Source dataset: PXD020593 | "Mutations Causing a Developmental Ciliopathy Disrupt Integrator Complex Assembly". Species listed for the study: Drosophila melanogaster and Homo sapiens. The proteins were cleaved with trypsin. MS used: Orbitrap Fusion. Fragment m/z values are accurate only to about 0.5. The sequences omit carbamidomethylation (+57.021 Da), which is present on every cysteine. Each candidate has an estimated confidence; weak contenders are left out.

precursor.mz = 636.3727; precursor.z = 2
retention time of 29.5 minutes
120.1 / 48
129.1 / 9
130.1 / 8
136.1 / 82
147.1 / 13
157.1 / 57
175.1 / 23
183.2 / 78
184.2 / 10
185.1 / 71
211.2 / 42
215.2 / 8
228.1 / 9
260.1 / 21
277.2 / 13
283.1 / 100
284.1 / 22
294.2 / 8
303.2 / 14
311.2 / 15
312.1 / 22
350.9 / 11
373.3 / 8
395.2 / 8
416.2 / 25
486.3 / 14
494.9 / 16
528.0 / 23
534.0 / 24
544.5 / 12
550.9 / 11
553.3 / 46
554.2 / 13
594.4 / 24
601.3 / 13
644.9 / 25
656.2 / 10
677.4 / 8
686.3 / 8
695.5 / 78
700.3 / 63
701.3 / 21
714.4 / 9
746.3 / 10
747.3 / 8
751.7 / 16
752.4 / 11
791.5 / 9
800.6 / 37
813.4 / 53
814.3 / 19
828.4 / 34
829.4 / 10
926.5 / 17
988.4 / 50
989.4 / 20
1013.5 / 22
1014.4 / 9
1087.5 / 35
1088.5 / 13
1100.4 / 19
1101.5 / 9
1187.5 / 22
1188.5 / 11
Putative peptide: ALVCNLDLILK (confident)
Modified residues: only the fixed ones | Monoisotopic mass: 1270.7319 Da | Matched intensity: 29% | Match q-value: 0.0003 | Precursor neutral mass: 1270.731 Da | Stretches of unproven order: A1-L2
What each peak is: y1 (147.1), y2 (260.1), y3 (373.3), y4 (486.3), y5 (601.3), y6 (714.4), y7 (828.4), y8 (988.4), y8^2 (494.9), y9 (1087.5), y9^2 (544.5), b2 (185.1), b3 (284.1), y1-18 (129.1), a2 (157.1), a4 (416.2), y7+i (829.4), y8+i (989.4), y9+i (1088.5)